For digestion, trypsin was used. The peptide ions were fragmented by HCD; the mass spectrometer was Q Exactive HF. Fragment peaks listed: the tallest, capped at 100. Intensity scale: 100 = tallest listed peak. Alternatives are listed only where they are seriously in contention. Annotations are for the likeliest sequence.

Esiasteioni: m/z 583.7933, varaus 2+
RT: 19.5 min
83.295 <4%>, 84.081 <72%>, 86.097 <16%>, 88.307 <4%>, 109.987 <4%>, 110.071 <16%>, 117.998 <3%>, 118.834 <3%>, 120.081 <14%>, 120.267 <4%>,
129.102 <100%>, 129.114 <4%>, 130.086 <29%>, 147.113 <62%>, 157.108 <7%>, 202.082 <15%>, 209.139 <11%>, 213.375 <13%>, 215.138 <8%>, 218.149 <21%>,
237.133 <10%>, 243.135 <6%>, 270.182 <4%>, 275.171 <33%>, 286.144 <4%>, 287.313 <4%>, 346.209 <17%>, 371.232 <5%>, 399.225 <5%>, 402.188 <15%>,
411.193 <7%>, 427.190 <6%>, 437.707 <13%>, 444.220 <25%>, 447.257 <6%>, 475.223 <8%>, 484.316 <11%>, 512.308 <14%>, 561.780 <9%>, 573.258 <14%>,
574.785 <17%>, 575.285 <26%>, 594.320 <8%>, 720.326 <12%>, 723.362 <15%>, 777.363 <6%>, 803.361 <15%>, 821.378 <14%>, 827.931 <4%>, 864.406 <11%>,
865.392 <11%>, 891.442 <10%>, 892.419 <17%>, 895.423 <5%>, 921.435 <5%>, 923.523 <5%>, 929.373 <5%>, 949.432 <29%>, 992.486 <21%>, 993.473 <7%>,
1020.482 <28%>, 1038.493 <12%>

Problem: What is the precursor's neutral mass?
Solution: Result 1165.572 Da; calc: (m/z − 1.00728) × 2.

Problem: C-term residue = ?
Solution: Lysine, symbol K.

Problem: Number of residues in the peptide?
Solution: 11 amino acid residues.

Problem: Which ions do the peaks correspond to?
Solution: y1+ +K at 147.113 | y2+ +A at 218.149 | y3+ +G at 275.171 | y4+ +A at 346.209 | y5+ +T at 447.257 | y6+ +F at 594.320 | y7+ +E at 723.362 | b4+ at 444.220 | b5+ +E at 573.258 | b6+ +F at 720.326 | b7+ +T at 821.378 | b7++ at 411.193 | b8+ +A at 892.419 | b9+ +G at 949.432 | b9++ at 475.223 | b10+ +A at 1020.482 | y1-H2O+ at 129.102 | y1-NH3+ at 130.086 | b4-NH3+ at 427.190 | b7-H2O+ at 803.361 | b7-H2O++ at 402.188 | b8-H2O++ at 437.707 | a1+ at 129.114 | parent-H2O++ at 574.785 | parent-NH3++ at 575.285 | K-NH3 immonium at 84.081 | F immonium at 120.081

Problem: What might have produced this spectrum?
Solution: RTADEFTAGAK (confidence 99%)